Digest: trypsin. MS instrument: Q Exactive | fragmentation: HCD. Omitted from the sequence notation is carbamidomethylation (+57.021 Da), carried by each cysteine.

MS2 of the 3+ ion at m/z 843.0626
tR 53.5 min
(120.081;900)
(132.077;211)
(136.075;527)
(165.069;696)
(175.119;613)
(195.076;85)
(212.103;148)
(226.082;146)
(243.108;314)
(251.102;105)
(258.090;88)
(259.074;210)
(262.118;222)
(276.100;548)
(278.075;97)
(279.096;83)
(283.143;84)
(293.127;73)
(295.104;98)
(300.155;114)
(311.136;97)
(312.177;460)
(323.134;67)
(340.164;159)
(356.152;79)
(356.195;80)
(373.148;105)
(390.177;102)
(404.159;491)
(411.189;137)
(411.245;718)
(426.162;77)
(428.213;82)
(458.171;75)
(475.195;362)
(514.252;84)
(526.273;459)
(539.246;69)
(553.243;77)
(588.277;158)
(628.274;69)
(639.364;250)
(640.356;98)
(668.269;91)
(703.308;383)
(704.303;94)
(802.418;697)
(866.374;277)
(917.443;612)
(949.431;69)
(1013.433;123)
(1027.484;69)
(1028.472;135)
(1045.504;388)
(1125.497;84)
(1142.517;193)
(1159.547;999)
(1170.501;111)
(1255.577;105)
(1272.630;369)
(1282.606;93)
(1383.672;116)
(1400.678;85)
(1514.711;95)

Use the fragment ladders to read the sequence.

The neutral mass of the precursor (m/z 843.0626, 3+) is 2526.166 Da.

y ladder, read from the C-terminal end, beginning with water plus a proton (19.018):
y1 175.119: +156.101 = R
y2 312.177: +137.058 = H
y3 411.245: +99.068 = V
y4 526.273: +115.028 = D
y6 802.418: +276.145 = possibly L/I + Y (order not shown)
y7 917.443: +115.025 = D
y8 1045.504: +128.061 = Q
y9 1159.547: +114.043 = N
y10 1272.630: +113.083 = L/I
y11 1400.678: +128.048 = Q
Mass difference, last y ion to MH+: 1126.50 = an open gap

b series, read from the N-terminus, beginning at a proton (1.007):
b2 276.100: +275.093 = possibly M(+15.99) + Q (order not shown)
b3 404.159: +128.059 = Q
b4 475.195: +71.036 = A
b5 588.277: +113.082 = L/I
b6 703.308: +115.031 = D
b7 866.374: +163.066 = Y
b8 1013.433: +147.059 = F

Between the cleavages of b 1013.433 and y 1400.678, by the precursor mass: 114.07 = N

These steps get as far as {275.093}QALDYFNQLNQD{276.145}DVHR, leaving the gaps open. I and L are not distinguished.

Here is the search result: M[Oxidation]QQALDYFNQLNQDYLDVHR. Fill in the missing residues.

The gap of 275.093 is M[Oxidation]Q, calculated 275.094.
The gap of 276.145 is YL, calculated 276.147.
Total: 2526.160 Da calculated, 2526.166 Da from the precursor.

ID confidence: 0.99
Matched peaks: 175.119 y1; 312.177 y2; 411.245 y3; 526.273 y4; 802.418 y6; 917.443 y7; 1045.504 y8; 1159.547 y9; 1272.630 y10; 1400.678 y11; 276.100 b2; 404.159 b3; 475.195 b4; 588.277 b5; 703.308 b6; 866.374 b7; 1013.433 b8; 1027.484 y8-H2O; 1028.472 y8-NH3; 514.252 y8-H2O 2+; 1142.517 y9-NH3; 1383.672 y11-NH3; 212.103 b2-CH4SO; 258.090 b2-H2O; 259.074 b2-NH3; 340.164 b3-CH4SO; 458.171 b4-NH3; 243.108 int(NQ); 251.102 int(DY-CO); 262.118 int(FN); 279.096 int(DY); 283.143 int(YF-CO); 300.155 int(ALD); 311.136 int(YF); 390.177 int(FNQ); 426.162 int(DYF); 428.213 int(QALD); 539.246 int(LDYF); 553.243 int(YFNQ); 120.081 immonium F; 136.075 immonium Y